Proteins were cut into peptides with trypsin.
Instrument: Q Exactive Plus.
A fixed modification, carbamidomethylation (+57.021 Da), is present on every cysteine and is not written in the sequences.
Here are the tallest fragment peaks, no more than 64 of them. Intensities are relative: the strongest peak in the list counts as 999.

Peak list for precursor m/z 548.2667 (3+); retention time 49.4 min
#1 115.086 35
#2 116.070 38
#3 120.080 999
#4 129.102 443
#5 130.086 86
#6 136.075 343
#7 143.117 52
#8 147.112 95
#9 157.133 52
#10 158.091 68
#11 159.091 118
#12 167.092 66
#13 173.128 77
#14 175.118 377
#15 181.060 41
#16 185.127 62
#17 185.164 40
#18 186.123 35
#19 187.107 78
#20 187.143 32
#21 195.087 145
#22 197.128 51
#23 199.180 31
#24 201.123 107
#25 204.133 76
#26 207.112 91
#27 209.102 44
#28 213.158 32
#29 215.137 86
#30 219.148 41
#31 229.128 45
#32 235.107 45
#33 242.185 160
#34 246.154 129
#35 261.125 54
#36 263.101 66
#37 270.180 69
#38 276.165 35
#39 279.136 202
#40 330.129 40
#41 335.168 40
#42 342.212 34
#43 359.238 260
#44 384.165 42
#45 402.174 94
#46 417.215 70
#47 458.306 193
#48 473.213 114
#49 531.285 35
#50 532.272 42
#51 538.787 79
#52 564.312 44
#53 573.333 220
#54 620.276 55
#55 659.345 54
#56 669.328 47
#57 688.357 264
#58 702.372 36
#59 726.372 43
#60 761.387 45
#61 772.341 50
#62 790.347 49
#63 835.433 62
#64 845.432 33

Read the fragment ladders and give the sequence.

The precursor has m/z 548.2667 and charge 3+, which gives a neutral mass of 1641.778 Da.

Beginning at water plus a proton (19.018), read the y ions from the C-terminus:
y1 175.118: +156.100 = R
y2 246.154: +71.036 = A
y3 359.238: +113.084 = L/I
y4 458.306: +99.068 = V
y5 573.333: +115.027 = D
y6 688.357: +115.024 = D
y7 835.433: +147.076 = F
Last y ion to whole peptide (MH+): 807.35 = a gap of unknown composition

b-ion ladder, read starting at the N-terminus, from a single proton (1.007):
b 402.174: +401.167 = a gap of unknown composition
b 473.213: +71.039 = A
b 620.276: +147.063 = F

Joining the ladders at b 620.276 and y 835.433: 188.08 = a gap consistent with S + T

That gives (401.167 Da)AF(188.08 Da)FDDVLAR; these steps do not settle the rest. L is written for L/I.

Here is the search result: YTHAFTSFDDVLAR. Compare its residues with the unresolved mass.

- YTH: calculated 401.170, observed 401.167
- TS: calculated 188.080, observed 188.08
Calculated mass 1641.779 Da; observed 1641.778 Da.

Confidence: almost certain, 99%
Peak labels:
120.080	imm F
136.075	imm Y
157.133	int. LA-CO
158.091	y1-NH3
175.118	y1
185.127	int. LA
185.164	int. VL-CO
207.112	int. SF-CO
209.102	int. HA
213.158	int. VL
229.128	y2-NH3
235.107	int. SF
246.154	y2
263.101	int. FD
330.129	int. DDV
342.212	y3-NH3
359.238	y3
384.165	b3-H2O
402.174	b3
458.306	y4
473.213	b4
573.333	y5
620.276	b5
688.357	y6
790.347	b7-H2O
835.433	y7